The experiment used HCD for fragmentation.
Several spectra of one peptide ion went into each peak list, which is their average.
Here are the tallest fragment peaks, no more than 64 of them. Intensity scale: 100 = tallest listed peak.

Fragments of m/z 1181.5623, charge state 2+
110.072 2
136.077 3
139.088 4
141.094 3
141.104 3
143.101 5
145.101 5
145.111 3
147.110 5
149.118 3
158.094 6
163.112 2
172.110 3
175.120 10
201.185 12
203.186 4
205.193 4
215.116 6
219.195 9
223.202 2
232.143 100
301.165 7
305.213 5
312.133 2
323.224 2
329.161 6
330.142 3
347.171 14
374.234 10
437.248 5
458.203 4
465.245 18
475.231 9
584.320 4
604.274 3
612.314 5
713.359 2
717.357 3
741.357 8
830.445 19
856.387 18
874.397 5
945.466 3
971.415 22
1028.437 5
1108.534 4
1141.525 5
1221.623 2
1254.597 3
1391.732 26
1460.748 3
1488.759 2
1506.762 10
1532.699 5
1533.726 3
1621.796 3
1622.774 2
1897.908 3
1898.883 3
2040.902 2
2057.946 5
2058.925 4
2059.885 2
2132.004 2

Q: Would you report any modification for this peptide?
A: Yes, it is modified: an iTRAQ 8-plex tag on the N-terminus, carbamidomethylation on C1, deamidation on N5 and deamidation on N15.

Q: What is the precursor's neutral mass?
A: 2361.110 Da, i.e. (m/z − 1.00728) × 2.

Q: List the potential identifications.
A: [iTRAQ8plex]-C[Carbamidomethyl]FEDN[Deamidated]GLLYDLLEQN[Deamidated]GR
How sure: near certain, 99%

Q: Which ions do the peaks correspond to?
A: Imm-Y at 136.077 | y1-17 at 158.094 | y1 at 175.120 | y2-17 at 215.116 | y2 at 232.143 | cleaved tag at 305.213 | y3-18 at 329.161 | y3-17 at 330.142 | y3 at 347.171 | a1 at 437.248 | y4-17 at 458.203 | b1 at 465.245 | y4 at 475.231 | a2 at 584.320 | y5 at 604.274 | b2 at 612.314 | a3 at 713.359 | y6 at 717.357 | b3 at 741.357 | y7 at 830.445 | b4 at 856.387 | y8 at 945.466 | b5 at 971.415 | b6 at 1028.437 | y9 at 1108.534 | b7 at 1141.525 | y10 at 1221.623 | b8 at 1254.597 | y12 at 1391.732 | y13-18 at 1488.759 | y13 at 1506.762 | b10 at 1532.699 | b10 isotope at 1533.726 | y14 at 1621.796 | y14 isotope at 1622.774 | y16 at 1897.908 | y16 isotope at 1898.883

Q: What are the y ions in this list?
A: y1, y2, y3, y4, y5, y6, y7, y8, y9, y10, y12, y13, y14 and y16.

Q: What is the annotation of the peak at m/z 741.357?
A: Assignment for m/z 741.357: b3, i.e. the first 3 residues (CFE), charge 1+.

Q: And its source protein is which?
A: Regulator of ribonuclease activity A (rraA, P0A8R0), residues 41 to 57.

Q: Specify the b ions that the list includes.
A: b1, b2, b3, b4, b5, b6, b7, b8 and b10.